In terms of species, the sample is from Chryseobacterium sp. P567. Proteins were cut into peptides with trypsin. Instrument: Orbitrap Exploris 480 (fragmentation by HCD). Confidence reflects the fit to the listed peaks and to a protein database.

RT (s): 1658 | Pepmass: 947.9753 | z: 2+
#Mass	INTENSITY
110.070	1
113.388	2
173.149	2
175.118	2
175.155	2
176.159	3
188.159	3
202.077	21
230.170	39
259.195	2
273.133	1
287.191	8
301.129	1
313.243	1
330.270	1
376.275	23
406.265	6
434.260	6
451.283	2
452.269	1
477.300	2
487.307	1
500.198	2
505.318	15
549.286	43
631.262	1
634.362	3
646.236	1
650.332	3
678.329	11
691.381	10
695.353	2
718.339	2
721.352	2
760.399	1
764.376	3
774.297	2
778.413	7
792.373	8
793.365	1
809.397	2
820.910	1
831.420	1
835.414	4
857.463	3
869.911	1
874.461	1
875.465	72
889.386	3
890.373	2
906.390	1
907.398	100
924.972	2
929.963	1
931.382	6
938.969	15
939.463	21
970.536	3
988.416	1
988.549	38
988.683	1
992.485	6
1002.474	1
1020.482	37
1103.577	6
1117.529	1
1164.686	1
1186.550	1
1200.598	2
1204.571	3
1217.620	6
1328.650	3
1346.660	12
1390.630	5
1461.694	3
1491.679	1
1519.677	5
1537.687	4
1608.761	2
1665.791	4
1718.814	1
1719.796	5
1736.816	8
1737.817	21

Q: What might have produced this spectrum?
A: [TMT6plex]-GFDENDLPSGEEK[TMT6plex]
Probability correct: 99%
Close rivals: none

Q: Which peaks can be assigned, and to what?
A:
230.170	intact tag
259.195	a1+
287.191	b1+
376.275	y1+
406.265	a2+
434.260	b2+
487.307	y2-H2O+
500.198	PSGEE internal
505.318	y2+
549.286	b3+
634.362	y3+
650.332	a4+
678.329	b4+
691.381	y4+
760.399	y5-H2O+
764.376	a5+
778.413	y5+
792.373	b5+
857.463	y6-H2O+
875.465	y6+
889.386	b6-H2O+
890.373	b6-NH3+
907.398	b6+
938.969	prec-H2O++
939.463	prec-NH3++
970.536	y7-H2O+
988.549	y7+
992.485	a7+
1002.474	b7-H2O+
1020.482	b7+
1103.577	y8+
1117.529	b8+
1186.550	b9-H2O+
1200.598	y9-NH3+
1204.571	b9+
1217.620	y9+
1328.650	y10-H2O+
1346.660	y10+
1390.630	b11+
1461.694	y11+
1491.679	a12+
1519.677	b12+
1608.761	y12+

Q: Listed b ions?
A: b1, b2, b3, b4, b5, b6, b7, b8, b9, b11 and b12.

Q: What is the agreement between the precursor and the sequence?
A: m/z calculated: 947.9754. Resulting error: -0.1 ppm.